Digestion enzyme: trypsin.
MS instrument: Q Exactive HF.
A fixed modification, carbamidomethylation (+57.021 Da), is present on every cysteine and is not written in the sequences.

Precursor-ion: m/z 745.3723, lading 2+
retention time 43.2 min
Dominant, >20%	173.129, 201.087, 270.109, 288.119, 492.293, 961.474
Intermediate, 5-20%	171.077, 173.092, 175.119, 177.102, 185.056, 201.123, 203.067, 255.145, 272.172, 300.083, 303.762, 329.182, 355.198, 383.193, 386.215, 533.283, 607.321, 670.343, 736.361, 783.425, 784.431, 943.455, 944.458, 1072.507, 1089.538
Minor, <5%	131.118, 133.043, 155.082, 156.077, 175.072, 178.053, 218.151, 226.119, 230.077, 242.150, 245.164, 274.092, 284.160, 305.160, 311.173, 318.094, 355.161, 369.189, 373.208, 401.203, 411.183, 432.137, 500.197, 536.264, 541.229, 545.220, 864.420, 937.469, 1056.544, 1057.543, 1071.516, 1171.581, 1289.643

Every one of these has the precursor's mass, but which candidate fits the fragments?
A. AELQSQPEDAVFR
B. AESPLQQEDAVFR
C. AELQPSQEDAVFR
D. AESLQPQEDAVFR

AESLQPQEDAVFR, listed as D. Number of matched b and y ions: 7 for A, 8 for B, 7 for C and 11 for D.

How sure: 99%
Ion assignments:
mz,ion
173.09,a2
173.13,int. SL-28
175.12,y1
201.09,b2
201.12,int. SL
226.12,int. QP
242.15,int. LQ
270.11,b3-18
288.12,b3
305.16,y2-17
311.17,int. SLQ-18
329.18,int. SLQ
355.16,int. PQE
373.21,a4
383.19,b4-18
401.20,b4
492.29,y4
536.26,y9-18^2+
541.23,int. PQEDA
607.32,y5
736.36,y6
864.42,y7
943.46,y8-18
961.47,y8
1071.52,y9-18
1072.51,y9-17
1089.54,y9
1289.64,y11
Apparently also in the isolation window: DSDNLCLHFNPR [z=2] - b2 203.07, y2 272.17, b3 318.09, y3 386.22, b4 432.14, y4 533.28, b5 545.22, y5 670.34, y6 783.43, y8 1056.54